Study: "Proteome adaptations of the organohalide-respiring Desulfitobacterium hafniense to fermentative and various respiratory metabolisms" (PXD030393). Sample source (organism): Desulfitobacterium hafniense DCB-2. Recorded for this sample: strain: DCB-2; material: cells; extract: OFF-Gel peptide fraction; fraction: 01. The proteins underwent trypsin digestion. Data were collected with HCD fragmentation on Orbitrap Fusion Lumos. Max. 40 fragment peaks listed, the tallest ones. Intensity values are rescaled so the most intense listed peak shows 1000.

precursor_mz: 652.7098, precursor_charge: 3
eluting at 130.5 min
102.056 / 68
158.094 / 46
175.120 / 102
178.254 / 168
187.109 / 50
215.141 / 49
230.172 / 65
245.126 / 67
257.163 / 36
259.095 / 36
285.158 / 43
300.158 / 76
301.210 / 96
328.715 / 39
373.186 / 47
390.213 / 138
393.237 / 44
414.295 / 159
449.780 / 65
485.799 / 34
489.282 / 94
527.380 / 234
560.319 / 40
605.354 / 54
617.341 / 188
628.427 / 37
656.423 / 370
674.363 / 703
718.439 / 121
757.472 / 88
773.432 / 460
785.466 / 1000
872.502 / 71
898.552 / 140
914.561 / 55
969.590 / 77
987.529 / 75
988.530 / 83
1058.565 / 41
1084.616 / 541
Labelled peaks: Imm-E 102.056, y1-17 158.094, y1 175.120, whole tag 230.172, y2-17 245.126, int EE 259.095, int VGGA 285.158, int LAD 300.158, b1 301.210, y4-17 373.186, y4 390.213, b2 414.295, y5 489.282, b3 527.380, y6 560.319, y7 617.341, a4 628.427, b4 656.423, y8 674.363, a5 757.472, y9 773.432, b5 785.466, y10 872.502, b6 898.552, b7 969.590, y11 987.529, y11 13C 988.530, y12 1058.565, b8 1084.616
Candidate: (tmt)-ALLEELADVVGGAVGASR
Chance of being right: 99%
Could also be: none
Mods: a TMT 6/10/11-plex tag on the N-terminus | Chemical formula: C82[13C]4H147N22[15N]O28 | Mass error: +9.5 ppm | Share of listed intensity explained: 88% | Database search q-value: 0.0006 | Protein match: Electron transfer flavoprotein alpha/beta-subunit (Dhaf_2861, B8FXG5) | Location: 225-242 | Organism: Desulfitobacterium hafniense | Precursor neutral mass: 1955.108 Da | Order not shown by the fragments: G15-S17